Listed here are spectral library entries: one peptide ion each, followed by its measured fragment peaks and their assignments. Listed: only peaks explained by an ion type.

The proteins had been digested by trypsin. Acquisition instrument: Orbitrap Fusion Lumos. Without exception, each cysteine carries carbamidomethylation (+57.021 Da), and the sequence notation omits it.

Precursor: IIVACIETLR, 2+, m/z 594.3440
    133.043[2.0] "C(cam) immonium"
    143.118[2.7] "int. VA-28"
    171.112[2.8] "int. VA"
    175.119[4.6] "y1"
    185.165[2.8] "int. IV-28"
    199.180[51.1] "a2"
    213.160[1.8] "int. IV"
    227.175[32.1] "b2"
    232.075[1.7] "int. AC"
    284.196[1.1] "int. IVA"
    288.203[1.2] "y2"
    326.244[5.5] "b3"
    331.142[3.2] "int. VAC"
    389.250[5.5] "y3"
    397.281[1.2] "b4"
    518.292[8.8] "y4"
    631.377[11.7] "y5"
    774.380[1.4] "y6-17"
    791.406[33.1] "y6"
    862.443[63.9] "y7"
    944.482[1.3] "y8-17"
    961.512[100.0] "y8"
    1074.597[7.3] "y9"
Conf.: 0.99

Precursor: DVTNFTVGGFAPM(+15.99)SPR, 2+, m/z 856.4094
    120.081[12.7] "F immonium"
    175.118[4.9] "y1"
    187.107[23.0] "a2"
    215.102[15.0] "b2"
    255.147[3.7] "y2-17"
    262.118[6.2] "int. GGF"
    272.172[8.1] "y2"
    298.142[10.2] "b3-18"
    316.150[9.5] "b3"
    345.155[8.1] "int. TNF-18"
    363.167[9.1] "int. TNF"
    412.179[4.2] "b4-18"
    429.178[7.5] "int. PM(+15.99)SP"
    430.191[7.0] "b4"
    539.292[16.9] "y5-64"
    559.256[3.5] "b5-18"
    577.260[14.6] "b5"
    586.265[3.6] "y5-17"
    603.291[27.1] "y5"
    610.329[10.6] "y6-64"
    660.302[5.5] "b6-18"
    674.325[12.9] "y6"
    678.315[4.1] "b6"
    757.396[5.7] "y7-64"
    814.420[19.0] "y8-64"
    871.441[100.0] "y9-64"
    878.415[13.9] "y8"
    935.438[57.8] "y9"
    970.511[36.8] "y10-64"
    1034.508[22.5] "y10"
    1071.555[41.8] "y11-64"
    1118.535[3.3] "y11-17"
    1135.561[10.9] "y11"
    1218.624[12.7] "y12-64"
Conf.: 0.99